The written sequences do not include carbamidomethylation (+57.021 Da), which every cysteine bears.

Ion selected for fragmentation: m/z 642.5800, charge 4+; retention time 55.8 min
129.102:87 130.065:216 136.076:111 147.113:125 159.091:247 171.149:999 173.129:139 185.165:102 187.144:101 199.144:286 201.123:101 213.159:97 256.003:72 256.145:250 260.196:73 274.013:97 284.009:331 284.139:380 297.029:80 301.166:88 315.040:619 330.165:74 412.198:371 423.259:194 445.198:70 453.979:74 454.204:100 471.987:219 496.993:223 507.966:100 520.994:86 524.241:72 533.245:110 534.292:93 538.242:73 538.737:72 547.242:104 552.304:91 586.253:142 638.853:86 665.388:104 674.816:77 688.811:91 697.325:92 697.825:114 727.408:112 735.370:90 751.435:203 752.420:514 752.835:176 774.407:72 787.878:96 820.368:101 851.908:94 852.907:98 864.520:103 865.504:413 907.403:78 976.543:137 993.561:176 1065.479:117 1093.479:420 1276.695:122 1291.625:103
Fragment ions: y1 147.113; y2 260.196; y3 423.259; y4 552.304; y5 665.388; y6 752.420; y7 865.504; y8 993.561; y10 1276.695; y10++ 638.853; b2 199.144; b12 1291.625; b14++ 787.878; b15++ 851.908; y1-H2O 129.102; y4-H2O 534.292; y8-NH3 976.543; a2 171.149; int(SLQ[Deamidated]) 330.165; int(PWQ) 412.198; immonium Y 136.076; immonium W 159.091
Top candidate: VVGGEDARPHSWPWQISLQ[Deamidated]YLK 0.90
Formula: C119H175N31O33
Intensity explained: 43%
Taxon: Homo sapiens
Neutral mass: 2566.291 Da
Order not shown by the fragments: G3-W12, P13-W14

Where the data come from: The sample analysed here came from Homo sapiens. The protease used was trypsin. Fragmentation method: HCD.